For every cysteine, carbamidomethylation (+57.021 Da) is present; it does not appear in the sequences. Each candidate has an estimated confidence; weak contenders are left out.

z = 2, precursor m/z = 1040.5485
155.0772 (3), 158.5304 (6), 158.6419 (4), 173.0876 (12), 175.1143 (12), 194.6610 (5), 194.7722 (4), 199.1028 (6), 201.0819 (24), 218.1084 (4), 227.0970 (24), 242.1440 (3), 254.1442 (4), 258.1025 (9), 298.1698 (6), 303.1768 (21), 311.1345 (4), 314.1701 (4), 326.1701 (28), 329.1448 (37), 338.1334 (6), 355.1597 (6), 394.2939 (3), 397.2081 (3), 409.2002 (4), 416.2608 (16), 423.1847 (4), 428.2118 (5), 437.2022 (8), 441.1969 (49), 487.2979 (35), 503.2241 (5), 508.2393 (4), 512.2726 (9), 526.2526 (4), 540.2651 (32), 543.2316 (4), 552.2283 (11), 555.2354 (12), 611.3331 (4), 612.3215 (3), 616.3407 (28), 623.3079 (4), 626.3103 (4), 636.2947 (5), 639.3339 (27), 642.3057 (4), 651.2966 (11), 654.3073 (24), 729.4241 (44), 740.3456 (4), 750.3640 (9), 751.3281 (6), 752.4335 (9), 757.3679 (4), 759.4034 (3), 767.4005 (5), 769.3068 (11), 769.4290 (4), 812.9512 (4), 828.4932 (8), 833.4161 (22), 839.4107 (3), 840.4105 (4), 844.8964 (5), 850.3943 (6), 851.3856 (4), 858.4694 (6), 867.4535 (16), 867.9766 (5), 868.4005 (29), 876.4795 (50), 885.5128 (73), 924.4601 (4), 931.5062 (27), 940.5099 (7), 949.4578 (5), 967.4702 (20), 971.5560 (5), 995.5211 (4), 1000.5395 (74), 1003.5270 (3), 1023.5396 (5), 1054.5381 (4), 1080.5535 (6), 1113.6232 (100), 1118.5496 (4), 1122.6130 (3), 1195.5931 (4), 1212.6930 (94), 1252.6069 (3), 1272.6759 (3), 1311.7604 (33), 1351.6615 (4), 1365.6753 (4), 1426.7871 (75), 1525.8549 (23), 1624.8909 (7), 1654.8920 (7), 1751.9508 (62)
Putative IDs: {"AEQPEVDVVLDGVLEAIQR": "99%"}
Error: -1.1 ppm | Matched intensity: 74% | Backbone bonds with an ion: 16 of 18 | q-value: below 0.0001
Peak assignments:
- 1113.6232: y10
- 1212.6930: y11
- 1426.7871: y13
- 1000.5395: y9
- 885.5128: y8
- 1751.9508: y16
- 876.4795: y16(2+)
- 441.1969: int(PEVD)
- 729.4241: y6
- 329.1448: b3
- 487.2979: y4
- 1311.7604: y12
- 540.2651: int(PEVDV)
- 868.4005: b8
- 326.1701: int(PEV)
- 616.3407: y5
- 639.3339: int(PEVDVV)
- 931.5062: y17-H2O(2+)
- 654.3073: b6
- 1525.8549: y14
- 303.1768: y2
- 967.4702: b9
- 416.2608: y3
- 555.2354: b5
- 828.4932: y7
- 1654.8920: y15
- 940.5099: y17(2+)
- 1080.5535: b10
- 751.3281: b7-H2O
- 355.1597: int(EQP)
- 850.3943: b8-H2O
- 636.2947: b6-H2O
- 949.4578: b9-H2O
- 1351.6615: b13
- 311.1345: b3-H2O
- 314.1701: int(VDV)
- 840.4105: a8
- 626.3103: a6
- 1252.6069: b12

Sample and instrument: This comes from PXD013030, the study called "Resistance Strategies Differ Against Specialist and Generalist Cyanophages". The protease here was trypsin. The mass spectrometer used was Q Exactive, with HCD as the fragmentation method.